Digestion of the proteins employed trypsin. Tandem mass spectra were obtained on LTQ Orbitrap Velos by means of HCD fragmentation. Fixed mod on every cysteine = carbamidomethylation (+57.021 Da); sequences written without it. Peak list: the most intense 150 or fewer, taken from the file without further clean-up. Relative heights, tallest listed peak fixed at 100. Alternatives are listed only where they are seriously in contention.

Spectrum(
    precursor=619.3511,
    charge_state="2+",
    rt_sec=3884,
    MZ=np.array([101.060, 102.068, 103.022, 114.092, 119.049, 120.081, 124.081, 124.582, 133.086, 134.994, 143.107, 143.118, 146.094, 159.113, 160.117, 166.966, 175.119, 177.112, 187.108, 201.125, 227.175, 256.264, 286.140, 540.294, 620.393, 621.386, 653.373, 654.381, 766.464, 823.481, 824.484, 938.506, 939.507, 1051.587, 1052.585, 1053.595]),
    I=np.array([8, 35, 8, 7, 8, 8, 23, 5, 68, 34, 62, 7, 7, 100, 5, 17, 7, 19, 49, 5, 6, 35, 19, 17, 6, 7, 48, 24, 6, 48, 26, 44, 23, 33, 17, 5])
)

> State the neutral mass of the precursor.
From (m/z − 1.00728) × 2 we get 1236.688 Da.

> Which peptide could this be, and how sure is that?
SVLDGIIAFFR
Assignment confidence: 99%

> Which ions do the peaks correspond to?
* 159.113 = a2
* 187.108 = b2
* 653.373 = y5
* 823.481 = y7
* 938.506 = y8
* 1051.587 = y9
* 824.484 = y7 13C
* 654.381 = y5 13C
* 939.507 = y8 13C
* 286.140 = int(LDG)
* 1052.585 = y9 13C
* 540.294 = y4
* 120.081 = imm(F)
* 175.119 = y1
* 766.464 = y6
* 227.175 = int(II)
* 1053.595 = y9 13C2
* 160.117 = a2 13C

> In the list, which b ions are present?
b2.

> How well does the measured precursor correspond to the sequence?
The m/z should be 619.3506 in theory, so the error is +0.8 ppm.

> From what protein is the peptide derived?
Fanconi anemia group I protein homolog (Fanci, Q8K368), residues 228 to 238.